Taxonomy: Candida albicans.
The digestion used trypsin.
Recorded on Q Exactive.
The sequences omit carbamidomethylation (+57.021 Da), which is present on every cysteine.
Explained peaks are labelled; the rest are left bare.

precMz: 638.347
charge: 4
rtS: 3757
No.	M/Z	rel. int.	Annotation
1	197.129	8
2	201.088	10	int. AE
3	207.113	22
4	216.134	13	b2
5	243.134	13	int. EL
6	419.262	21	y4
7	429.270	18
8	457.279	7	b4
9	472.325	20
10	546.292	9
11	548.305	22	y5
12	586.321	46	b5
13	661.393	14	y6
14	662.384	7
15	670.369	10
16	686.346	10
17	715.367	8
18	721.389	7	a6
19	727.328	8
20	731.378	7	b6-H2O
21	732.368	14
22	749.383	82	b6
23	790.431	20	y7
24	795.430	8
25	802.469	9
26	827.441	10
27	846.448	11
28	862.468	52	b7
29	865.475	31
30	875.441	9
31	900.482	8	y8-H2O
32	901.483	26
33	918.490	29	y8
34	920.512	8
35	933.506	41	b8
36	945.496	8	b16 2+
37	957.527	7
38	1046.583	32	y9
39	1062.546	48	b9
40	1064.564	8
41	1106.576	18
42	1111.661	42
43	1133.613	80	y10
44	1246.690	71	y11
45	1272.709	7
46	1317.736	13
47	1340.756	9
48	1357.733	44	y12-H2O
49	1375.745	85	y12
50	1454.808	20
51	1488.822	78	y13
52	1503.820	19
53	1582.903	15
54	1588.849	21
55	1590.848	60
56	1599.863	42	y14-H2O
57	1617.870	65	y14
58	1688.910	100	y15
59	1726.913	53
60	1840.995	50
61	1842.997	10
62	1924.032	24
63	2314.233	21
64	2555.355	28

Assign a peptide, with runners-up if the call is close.
KSLQEYLAELELSKQELEGSKK 0.99

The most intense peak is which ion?
m/z 1688.910 = y15; the last 15 residues (AELELSKQELEGSKK), charge 1+.

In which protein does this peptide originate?
Ribosome-associated protein STM1 (STM1, A0A1D8PK71), residues 146 to 167.

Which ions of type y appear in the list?
y4, y5, y6, y7, y8, y9, y10, y11, y12, y13, y14 and y15.